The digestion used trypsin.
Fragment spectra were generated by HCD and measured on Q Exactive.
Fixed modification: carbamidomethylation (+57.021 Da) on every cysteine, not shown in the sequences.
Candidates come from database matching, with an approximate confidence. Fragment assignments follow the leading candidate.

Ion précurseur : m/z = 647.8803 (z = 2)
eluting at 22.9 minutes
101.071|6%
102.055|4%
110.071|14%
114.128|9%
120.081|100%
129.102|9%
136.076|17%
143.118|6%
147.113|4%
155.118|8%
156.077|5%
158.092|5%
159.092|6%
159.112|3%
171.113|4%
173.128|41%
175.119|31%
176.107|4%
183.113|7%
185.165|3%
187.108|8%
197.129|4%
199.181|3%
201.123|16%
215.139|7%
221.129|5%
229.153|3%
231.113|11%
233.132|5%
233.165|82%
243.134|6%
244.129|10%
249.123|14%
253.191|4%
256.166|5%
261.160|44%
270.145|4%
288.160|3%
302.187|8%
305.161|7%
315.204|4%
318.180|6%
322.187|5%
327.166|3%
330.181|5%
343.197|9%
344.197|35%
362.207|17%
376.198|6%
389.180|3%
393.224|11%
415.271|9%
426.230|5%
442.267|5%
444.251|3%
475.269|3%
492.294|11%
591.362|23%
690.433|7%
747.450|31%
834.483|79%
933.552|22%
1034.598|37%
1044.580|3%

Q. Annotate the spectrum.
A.
ion	m/z
F immonium	120.08
a_2	233.17
y_8	834.48
b_2	261.16
internal-TV-CO	173.13
y_10	1034.60
b_3-H2O	344.20
y_7	747.45
y_1	175.12
y_5	591.36
y_9	933.55
b_3	362.21
internal-TV	201.12
internal-FT	249.12
y_4	492.29
internal-FT-H2O	231.11
y_3	393.22
internal-VSG	244.13
internal-VSGV	343.20
internal-VS	187.11
internal-TV-H2O	183.11
y_2-NH3	305.16
y_6	690.43
internal-VA-CO	143.12
y_3-NH3	376.20
internal-VAF	318.18
internal-FT-CO	221.13
y_2	322.19
y_1-NH3	158.09
internal-GVV	256.17
internal-VA	171.11
internal-VS-CO	159.11
y_4-NH3	475.27

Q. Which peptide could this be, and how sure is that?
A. IFTVSGVVVAFR
Confidence: 99%
Other possibilities: none close

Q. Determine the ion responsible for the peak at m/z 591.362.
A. m/z 591.362, ion y_5, the last 5 residues (VVAFR), charge 1+.

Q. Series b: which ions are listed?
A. b2 and b3.